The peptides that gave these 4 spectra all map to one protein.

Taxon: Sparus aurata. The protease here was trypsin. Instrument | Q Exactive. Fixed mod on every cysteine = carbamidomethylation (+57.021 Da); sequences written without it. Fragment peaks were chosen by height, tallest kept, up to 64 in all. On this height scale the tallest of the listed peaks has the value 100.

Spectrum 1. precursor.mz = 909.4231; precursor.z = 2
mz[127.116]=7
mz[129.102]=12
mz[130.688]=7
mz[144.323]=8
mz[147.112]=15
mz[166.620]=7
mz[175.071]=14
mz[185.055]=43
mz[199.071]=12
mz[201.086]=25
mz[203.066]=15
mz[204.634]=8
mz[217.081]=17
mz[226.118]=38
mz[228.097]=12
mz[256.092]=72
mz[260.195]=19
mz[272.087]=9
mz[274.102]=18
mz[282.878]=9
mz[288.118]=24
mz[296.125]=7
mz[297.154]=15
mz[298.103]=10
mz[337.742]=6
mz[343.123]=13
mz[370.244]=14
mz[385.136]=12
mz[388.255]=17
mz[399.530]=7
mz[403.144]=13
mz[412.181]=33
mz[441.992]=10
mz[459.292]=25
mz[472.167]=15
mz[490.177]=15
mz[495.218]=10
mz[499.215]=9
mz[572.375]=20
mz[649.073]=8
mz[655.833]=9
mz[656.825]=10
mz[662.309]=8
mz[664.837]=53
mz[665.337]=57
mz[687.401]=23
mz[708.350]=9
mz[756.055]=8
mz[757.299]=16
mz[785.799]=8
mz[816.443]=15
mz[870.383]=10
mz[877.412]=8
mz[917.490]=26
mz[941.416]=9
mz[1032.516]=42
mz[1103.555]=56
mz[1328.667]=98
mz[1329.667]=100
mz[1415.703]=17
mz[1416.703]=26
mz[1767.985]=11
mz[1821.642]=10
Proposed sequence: DSAESPQADTEDLAQLK
Match probability: 0.99
Fragment matches:
mz[127.116]=7 <unknown>
mz[129.102]=12 <y1-H2O>
mz[130.688]=7 <unknown>
mz[144.323]=8 <unknown>
mz[147.112]=15 <y1>
mz[166.620]=7 <unknown>
mz[175.071]=14 <a2>
mz[185.055]=43 <b2-H2O>
mz[199.071]=12 <int. ES-H2O>
mz[201.086]=25 <int. AE>
mz[203.066]=15 <b2>
mz[204.634]=8 <unknown>
mz[217.081]=17 <int. ES>
mz[226.118]=38 <int. PQ>
mz[228.097]=12 <unknown>
mz[256.092]=72 <b3-H2O>
mz[260.195]=19 <y2>
mz[272.087]=9 <unknown>
mz[274.102]=18 <b3>
mz[282.878]=9 <unknown>
mz[288.118]=24 <int. SAE>
mz[296.125]=7 <unknown>
mz[297.154]=15 <int. PQA>
mz[298.103]=10 <unknown>
mz[337.742]=6 <unknown>
mz[343.123]=13 <unknown>
mz[370.244]=14 <y3-H2O>
mz[385.136]=12 <b4-H2O>
mz[388.255]=17 <y3>
mz[399.530]=7 <unknown>
mz[403.144]=13 <b4>
mz[412.181]=33 <int. PQAD>
mz[441.992]=10 <unknown>
mz[459.292]=25 <y4>
mz[472.167]=15 <b5-H2O>
mz[490.177]=15 <b5>
mz[495.218]=10 <unknown>
mz[499.215]=9 <unknown>
mz[572.375]=20 <y5>
mz[649.073]=8 <unknown>
mz[655.833]=9 <y12-H2O^2>
mz[656.825]=10 <unknown>
mz[662.309]=8 <unknown>
mz[664.837]=53 <y12^2>
mz[665.337]=57 <y12^2 13C>
mz[687.401]=23 <y6>
mz[708.350]=9 <y13^2>
mz[756.055]=8 <unknown>
mz[757.299]=16 <unknown>
mz[785.799]=8 <unknown>
mz[816.443]=15 <y7>
mz[870.383]=10 <unknown>
mz[877.412]=8 <unknown>
mz[917.490]=26 <y8>
mz[941.416]=9 <unknown>
mz[1032.516]=42 <y9>
mz[1103.555]=56 <y10>
mz[1328.667]=98 <y12>
mz[1329.667]=100 <y12 13C>
mz[1415.703]=17 <y13>
mz[1416.703]=26 <y13 13C>
mz[1767.985]=11 <unknown>
mz[1821.642]=10 <unknown>

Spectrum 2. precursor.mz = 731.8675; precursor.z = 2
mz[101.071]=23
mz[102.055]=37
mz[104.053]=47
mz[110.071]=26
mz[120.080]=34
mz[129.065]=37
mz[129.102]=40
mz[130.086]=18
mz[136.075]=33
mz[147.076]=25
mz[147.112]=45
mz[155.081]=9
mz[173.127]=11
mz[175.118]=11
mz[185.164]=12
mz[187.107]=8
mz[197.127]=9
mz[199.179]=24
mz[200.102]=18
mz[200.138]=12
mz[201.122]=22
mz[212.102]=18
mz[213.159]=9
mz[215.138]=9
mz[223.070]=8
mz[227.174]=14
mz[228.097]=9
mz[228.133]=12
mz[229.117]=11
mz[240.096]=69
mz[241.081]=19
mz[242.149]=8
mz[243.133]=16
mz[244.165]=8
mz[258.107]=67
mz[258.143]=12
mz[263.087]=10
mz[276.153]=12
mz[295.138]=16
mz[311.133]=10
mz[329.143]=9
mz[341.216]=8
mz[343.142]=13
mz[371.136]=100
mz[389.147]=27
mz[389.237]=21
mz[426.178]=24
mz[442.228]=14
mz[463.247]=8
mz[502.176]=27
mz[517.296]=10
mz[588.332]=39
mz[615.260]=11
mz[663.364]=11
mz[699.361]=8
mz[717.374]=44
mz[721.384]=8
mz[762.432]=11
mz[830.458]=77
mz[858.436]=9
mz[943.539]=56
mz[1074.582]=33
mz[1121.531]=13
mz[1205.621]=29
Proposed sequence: EQMMLLEAQLEK
Match probability: 0.99
Fragment matches:
mz[101.071]=23 <Imm-Q>
mz[102.055]=37 <a1>
mz[104.053]=47 <Imm-M>
mz[110.071]=26 <unknown>
mz[120.080]=34 <unknown>
mz[129.065]=37 <unknown>
mz[129.102]=40 <y1-H2O>
mz[130.086]=18 <y1-NH3>
mz[136.075]=33 <unknown>
mz[147.076]=25 <unknown>
mz[147.112]=45 <y1>
mz[155.081]=9 <unknown>
mz[173.127]=11 <unknown>
mz[175.118]=11 <unknown>
mz[185.164]=12 <unknown>
mz[187.107]=8 <unknown>
mz[197.127]=9 <unknown>
mz[199.179]=24 <int. LL-CO>
mz[200.102]=18 <int. AQ>
mz[200.138]=12 <unknown>
mz[201.122]=22 <unknown>
mz[212.102]=18 <unknown>
mz[213.159]=9 <unknown>
mz[215.138]=9 <int. LE-CO>
mz[223.070]=8 <unknown>
mz[227.174]=14 <int. LL>
mz[228.097]=9 <unknown>
mz[228.133]=12 <unknown>
mz[229.117]=11 <unknown>
mz[240.096]=69 <b2-H2O>
mz[241.081]=19 <b2-NH3>
mz[242.149]=8 <int. QL>
mz[243.133]=16 <int. LE>
mz[244.165]=8 <unknown>
mz[258.107]=67 <b2>
mz[258.143]=12 <y2-H2O>
mz[263.087]=10 <int. MM>
mz[276.153]=12 <y2>
mz[295.138]=16 <unknown>
mz[311.133]=10 <int. EAQ-H2O>
mz[329.143]=9 <int. EAQ>
mz[341.216]=8 <unknown>
mz[343.142]=13 <unknown>
mz[371.136]=100 <b3-H2O>
mz[389.147]=27 <b3>
mz[389.237]=21 <y3>
mz[426.178]=24 <unknown>
mz[442.228]=14 <int. LEAQ>
mz[463.247]=8 <unknown>
mz[502.176]=27 <b4-H2O>
mz[517.296]=10 <y4>
mz[588.332]=39 <y5>
mz[615.260]=11 <b5-H2O>
mz[663.364]=11 <unknown>
mz[699.361]=8 <y6-H2O>
mz[717.374]=44 <y6>
mz[721.384]=8 <unknown>
mz[762.432]=11 <unknown>
mz[830.458]=77 <y7>
mz[858.436]=9 <unknown>
mz[943.539]=56 <y8>
mz[1074.582]=33 <y9>
mz[1121.531]=13 <unknown>
mz[1205.621]=29 <y10>

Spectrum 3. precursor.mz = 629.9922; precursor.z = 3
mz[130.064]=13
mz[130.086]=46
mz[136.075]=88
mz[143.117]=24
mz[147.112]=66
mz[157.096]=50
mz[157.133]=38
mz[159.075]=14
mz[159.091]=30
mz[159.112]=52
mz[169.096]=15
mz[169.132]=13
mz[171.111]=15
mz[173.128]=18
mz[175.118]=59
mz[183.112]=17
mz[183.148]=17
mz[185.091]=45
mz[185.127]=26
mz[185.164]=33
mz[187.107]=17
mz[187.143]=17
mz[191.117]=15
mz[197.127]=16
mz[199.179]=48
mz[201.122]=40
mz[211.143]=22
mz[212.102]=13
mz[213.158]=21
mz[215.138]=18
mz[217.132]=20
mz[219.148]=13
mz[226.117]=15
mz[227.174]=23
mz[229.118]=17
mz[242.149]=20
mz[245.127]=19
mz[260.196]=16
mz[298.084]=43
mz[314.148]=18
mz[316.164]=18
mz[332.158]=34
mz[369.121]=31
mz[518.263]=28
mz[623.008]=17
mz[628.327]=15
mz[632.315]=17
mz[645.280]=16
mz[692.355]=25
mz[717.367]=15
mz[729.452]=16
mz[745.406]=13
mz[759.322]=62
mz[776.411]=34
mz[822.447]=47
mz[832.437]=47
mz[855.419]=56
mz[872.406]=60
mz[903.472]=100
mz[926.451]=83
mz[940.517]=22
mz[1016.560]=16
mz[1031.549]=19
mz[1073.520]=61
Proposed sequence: NKSEDANLIASLQDELK
Match probability: 0.99
Fragment matches:
mz[130.064]=13 <unknown>
mz[130.086]=46 <y1-NH3>
mz[136.075]=88 <unknown>
mz[143.117]=24 <unknown>
mz[147.112]=66 <y1>
mz[157.096]=50 <unknown>
mz[157.133]=38 <unknown>
mz[159.075]=14 <unknown>
mz[159.091]=30 <unknown>
mz[159.112]=52 <unknown>
mz[169.096]=15 <unknown>
mz[169.132]=13 <unknown>
mz[171.111]=15 <unknown>
mz[173.128]=18 <unknown>
mz[175.118]=59 <unknown>
mz[183.112]=17 <unknown>
mz[183.148]=17 <unknown>
mz[185.091]=45 <unknown>
mz[185.127]=26 <unknown>
mz[185.164]=33 <unknown>
mz[187.107]=17 <unknown>
mz[187.143]=17 <unknown>
mz[191.117]=15 <unknown>
mz[197.127]=16 <unknown>
mz[199.179]=48 <unknown>
mz[201.122]=40 <unknown>
mz[211.143]=22 <unknown>
mz[212.102]=13 <unknown>
mz[213.158]=21 <unknown>
mz[215.138]=18 <unknown>
mz[217.132]=20 <unknown>
mz[219.148]=13 <unknown>
mz[226.117]=15 <b2-NH3>
mz[227.174]=23 <unknown>
mz[229.118]=17 <unknown>
mz[242.149]=20 <unknown>
mz[245.127]=19 <unknown>
mz[260.196]=16 <y2>
mz[298.084]=43 <unknown>
mz[314.148]=18 <unknown>
mz[316.164]=18 <unknown>
mz[332.158]=34 <unknown>
mz[369.121]=31 <unknown>
mz[518.263]=28 <unknown>
mz[623.008]=17 <unknown>
mz[628.327]=15 <unknown>
mz[632.315]=17 <y5>
mz[645.280]=16 <b6>
mz[692.355]=25 <unknown>
mz[717.367]=15 <unknown>
mz[729.452]=16 <unknown>
mz[745.406]=13 <y6>
mz[759.322]=62 <b7>
mz[776.411]=34 <unknown>
mz[822.447]=47 <unknown>
mz[832.437]=47 <y7>
mz[855.419]=56 <unknown>
mz[872.406]=60 <b8>
mz[903.472]=100 <y8>
mz[926.451]=83 <unknown>
mz[940.517]=22 <unknown>
mz[1016.560]=16 <y9>
mz[1031.549]=19 <unknown>
mz[1073.520]=61 <unknown>

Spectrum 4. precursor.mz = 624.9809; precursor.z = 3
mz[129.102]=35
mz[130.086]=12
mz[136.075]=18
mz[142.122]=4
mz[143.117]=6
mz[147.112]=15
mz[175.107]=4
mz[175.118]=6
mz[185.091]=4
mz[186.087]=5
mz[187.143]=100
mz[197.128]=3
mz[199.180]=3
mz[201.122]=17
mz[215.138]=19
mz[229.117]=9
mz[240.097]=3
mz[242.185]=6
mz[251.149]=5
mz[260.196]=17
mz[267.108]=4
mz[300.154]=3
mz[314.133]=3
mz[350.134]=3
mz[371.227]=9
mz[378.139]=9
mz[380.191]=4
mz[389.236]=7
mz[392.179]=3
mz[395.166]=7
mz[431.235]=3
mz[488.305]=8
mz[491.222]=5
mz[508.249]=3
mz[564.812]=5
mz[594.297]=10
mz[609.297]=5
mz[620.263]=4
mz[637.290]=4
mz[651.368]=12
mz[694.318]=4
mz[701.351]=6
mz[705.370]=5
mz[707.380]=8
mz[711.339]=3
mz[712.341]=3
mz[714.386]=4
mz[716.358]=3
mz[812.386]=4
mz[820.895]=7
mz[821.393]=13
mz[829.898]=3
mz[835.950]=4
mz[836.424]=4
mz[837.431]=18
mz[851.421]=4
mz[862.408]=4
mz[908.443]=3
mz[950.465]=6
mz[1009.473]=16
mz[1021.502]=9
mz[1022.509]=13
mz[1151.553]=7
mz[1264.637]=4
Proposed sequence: TLQEHLEGQGEYVELK
Match probability: 0.99
Fragment matches:
mz[129.102]=35 <y1-H2O>
mz[130.086]=12 <y1-NH3>
mz[136.075]=18 <Imm-Y>
mz[142.122]=4 <unknown>
mz[143.117]=6 <unknown>
mz[147.112]=15 <y1>
mz[175.107]=4 <unknown>
mz[175.118]=6 <unknown>
mz[185.091]=4 <unknown>
mz[186.087]=5 <int. GQ>
mz[187.143]=100 <a2>
mz[197.128]=3 <b2-H2O>
mz[199.180]=3 <unknown>
mz[201.122]=17 <int. VE-CO>
mz[215.138]=19 <b2>
mz[229.117]=9 <int. VE>
mz[240.097]=3 <unknown>
mz[242.185]=6 <y2-H2O>
mz[251.149]=5 <int. HL>
mz[260.196]=17 <y2>
mz[267.108]=4 <int. EH>
mz[300.154]=3 <int. LEG>
mz[314.133]=3 <unknown>
mz[350.134]=3 <int. GEY>
mz[371.227]=9 <y3-H2O>
mz[378.139]=9 <unknown>
mz[380.191]=4 <int. EHL>
mz[389.236]=7 <y3>
mz[392.179]=3 <int. EYV>
mz[395.166]=7 <int. QEH>
mz[431.235]=3 <unknown>
mz[488.305]=8 <y4>
mz[491.222]=5 <unknown>
mz[508.249]=3 <int. LQEH>
mz[564.812]=5 <unknown>
mz[594.297]=10 <unknown>
mz[609.297]=5 <b5>
mz[620.263]=4 <unknown>
mz[637.290]=4 <unknown>
mz[651.368]=12 <y5>
mz[694.318]=4 <unknown>
mz[701.351]=6 <y12^2>
mz[705.370]=5 <unknown>
mz[707.380]=8 <unknown>
mz[711.339]=3 <unknown>
mz[712.341]=3 <unknown>
mz[714.386]=4 <unknown>
mz[716.358]=3 <unknown>
mz[812.386]=4 <unknown>
mz[820.895]=7 <y14-H2O^2>
mz[821.393]=13 <y14-NH3^2>
mz[829.898]=3 <y14^2>
mz[835.950]=4 <unknown>
mz[836.424]=4 <unknown>
mz[837.431]=18 <y7>
mz[851.421]=4 <b7>
mz[862.408]=4 <unknown>
mz[908.443]=3 <b8>
mz[950.465]=6 <unknown>
mz[1009.473]=16 <unknown>
mz[1021.502]=9 <unknown>
mz[1022.509]=13 <y9>
mz[1151.553]=7 <y10>
mz[1264.637]=4 <y11>

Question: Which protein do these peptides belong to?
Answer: Ribosome binding protein 1a (RRBP1, A0A671YV38).

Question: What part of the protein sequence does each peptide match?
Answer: NKSEDANLIASLQDELK (683-699), EQMMLLEAQLEK (893-904), DSAESPQADTEDLAQLK (1016-1032), TLQEHLEGQGEYVELK (1072-1087).

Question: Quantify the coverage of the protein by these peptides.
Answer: 62 out of 1092 residues (6%).